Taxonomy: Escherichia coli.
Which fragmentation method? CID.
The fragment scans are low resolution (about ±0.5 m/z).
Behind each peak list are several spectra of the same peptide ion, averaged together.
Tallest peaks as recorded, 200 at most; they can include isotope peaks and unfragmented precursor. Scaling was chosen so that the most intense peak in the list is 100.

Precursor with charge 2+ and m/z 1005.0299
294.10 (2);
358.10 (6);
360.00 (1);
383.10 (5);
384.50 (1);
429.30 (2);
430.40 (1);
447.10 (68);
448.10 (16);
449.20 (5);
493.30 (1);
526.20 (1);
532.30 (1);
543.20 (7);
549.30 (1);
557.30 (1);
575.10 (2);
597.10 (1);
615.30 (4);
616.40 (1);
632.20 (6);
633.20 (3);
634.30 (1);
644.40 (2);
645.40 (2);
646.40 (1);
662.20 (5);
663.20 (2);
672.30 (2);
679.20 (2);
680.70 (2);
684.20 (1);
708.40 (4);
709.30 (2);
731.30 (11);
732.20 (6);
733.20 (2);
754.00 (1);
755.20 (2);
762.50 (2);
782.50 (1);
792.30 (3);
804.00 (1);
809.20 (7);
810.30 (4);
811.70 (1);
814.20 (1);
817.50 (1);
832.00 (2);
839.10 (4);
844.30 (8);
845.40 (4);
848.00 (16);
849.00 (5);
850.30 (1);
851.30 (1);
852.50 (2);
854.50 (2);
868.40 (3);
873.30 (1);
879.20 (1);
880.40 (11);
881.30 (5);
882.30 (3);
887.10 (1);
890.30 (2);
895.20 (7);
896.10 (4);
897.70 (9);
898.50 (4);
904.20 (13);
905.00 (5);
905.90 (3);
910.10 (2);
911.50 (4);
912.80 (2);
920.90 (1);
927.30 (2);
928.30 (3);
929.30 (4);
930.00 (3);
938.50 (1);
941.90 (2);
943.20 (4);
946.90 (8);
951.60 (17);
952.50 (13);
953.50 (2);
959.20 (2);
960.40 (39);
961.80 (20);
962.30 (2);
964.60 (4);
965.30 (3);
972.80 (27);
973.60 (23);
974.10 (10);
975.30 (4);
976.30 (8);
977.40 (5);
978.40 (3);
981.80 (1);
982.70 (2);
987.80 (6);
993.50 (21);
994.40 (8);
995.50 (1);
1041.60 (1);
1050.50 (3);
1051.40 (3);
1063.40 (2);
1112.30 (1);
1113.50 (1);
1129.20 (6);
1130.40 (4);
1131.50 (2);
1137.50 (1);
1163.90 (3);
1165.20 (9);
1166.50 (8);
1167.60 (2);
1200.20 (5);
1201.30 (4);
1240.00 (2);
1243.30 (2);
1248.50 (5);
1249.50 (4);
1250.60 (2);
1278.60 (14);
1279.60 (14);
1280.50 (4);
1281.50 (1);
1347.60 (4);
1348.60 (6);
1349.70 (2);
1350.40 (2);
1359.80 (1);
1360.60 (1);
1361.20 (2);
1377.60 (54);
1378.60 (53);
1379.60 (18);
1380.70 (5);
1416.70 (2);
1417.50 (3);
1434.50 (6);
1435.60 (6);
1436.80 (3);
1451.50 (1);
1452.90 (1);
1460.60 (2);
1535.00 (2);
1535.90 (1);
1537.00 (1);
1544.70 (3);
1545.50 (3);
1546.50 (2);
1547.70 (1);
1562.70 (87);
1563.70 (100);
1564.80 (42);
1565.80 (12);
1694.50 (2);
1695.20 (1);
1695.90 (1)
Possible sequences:
1. TNVPHIFAIGDIVGQPM(ox)LA [confident]
Mods: oxidation on M17 | Elemental formula: C91H145N23O26S | Matched intensity: 55% | Backbone bonds with an ion: 13 of 18 | Protein's organism: Escherichia coli | Stretches of unproven order: T1-N2, P4-I6, F7-A8, P16-M17
Annotation:
m/z 1563.70: b15 iso1
m/z 1562.70: b15
m/z 447.10: y4
m/z 1377.60: b13
m/z 1378.60: b13 iso1
m/z 960.40: b18^2
m/z 993.50: b9
m/z 951.60: b18-18^2
m/z 448.10: y4 iso1
m/z 848.00: y16^2
m/z 1278.60: b12
m/z 1279.60: b12 iso1
m/z 904.20: b17^2
m/z 880.40: b8
m/z 731.30: y7
m/z 897.70: y17^2
m/z 994.40: b9 iso1
m/z 844.30: y8
m/z 632.20: y6
m/z 732.20: y7 iso1
m/z 662.20: b6
m/z 881.30: b8 iso1
m/z 1347.60: y13
m/z 845.40: y8 iso1
m/z 1050.50: b10
m/z 1545.50: b15-18 iso1
m/z 1544.70: b15-18
m/z 792.30: b7-17
m/z 633.20: y6 iso1
m/z 1051.40: b10 iso1
m/z 575.10: y5
m/z 663.20: b6 iso1